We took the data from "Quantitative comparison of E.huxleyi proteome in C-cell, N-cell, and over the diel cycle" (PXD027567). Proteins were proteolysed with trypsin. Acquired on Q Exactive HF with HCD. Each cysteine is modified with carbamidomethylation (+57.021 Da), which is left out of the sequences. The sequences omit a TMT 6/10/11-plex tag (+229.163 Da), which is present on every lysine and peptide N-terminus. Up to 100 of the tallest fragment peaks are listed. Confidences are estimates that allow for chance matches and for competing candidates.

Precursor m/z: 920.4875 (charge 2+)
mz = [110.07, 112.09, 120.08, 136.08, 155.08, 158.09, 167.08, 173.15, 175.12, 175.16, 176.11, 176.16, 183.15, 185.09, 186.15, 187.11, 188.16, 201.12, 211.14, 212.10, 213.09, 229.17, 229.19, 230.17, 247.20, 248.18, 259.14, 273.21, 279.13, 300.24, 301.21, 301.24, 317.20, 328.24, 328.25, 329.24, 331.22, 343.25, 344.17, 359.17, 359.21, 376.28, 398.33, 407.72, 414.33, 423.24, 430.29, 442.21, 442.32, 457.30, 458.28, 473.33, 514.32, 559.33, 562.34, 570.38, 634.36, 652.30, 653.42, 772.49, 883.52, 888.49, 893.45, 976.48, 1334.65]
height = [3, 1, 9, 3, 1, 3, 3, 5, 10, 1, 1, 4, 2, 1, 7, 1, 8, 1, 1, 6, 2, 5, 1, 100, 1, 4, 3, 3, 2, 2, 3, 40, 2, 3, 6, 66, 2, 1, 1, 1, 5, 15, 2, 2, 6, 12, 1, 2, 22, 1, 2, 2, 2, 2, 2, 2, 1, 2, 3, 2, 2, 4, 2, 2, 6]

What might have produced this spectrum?
VIPNFM[Oxidation]LQGGDFTR
Confidence in the match: 99%

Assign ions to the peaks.
230.17 → whole tag
329.24 → b1
301.24 → a1
442.32 → b2
423.24 → y3
175.12 → y1
120.08 → imm(F)
414.33 → a2
212.10 → internal PN
1334.65 → y12-CH4SO
888.49 → p-CH4SO^2
158.09 → y1-NH3
259.14 → y2-NH3
653.42 → b4
652.30 → y6
976.48 → y9-CH4SO
893.45 → y8
883.52 → b6-CH4SO
183.15 → internal IP-CO
359.17 → internal PNF
211.14 → internal IP
112.09 → imm(R-NH3)

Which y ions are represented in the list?
y1, y3, y6 and y8.

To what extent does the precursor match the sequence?
Theory gives m/z 920.4849; the error is then +2.9 ppm.

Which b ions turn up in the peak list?
b1, b2 and b4.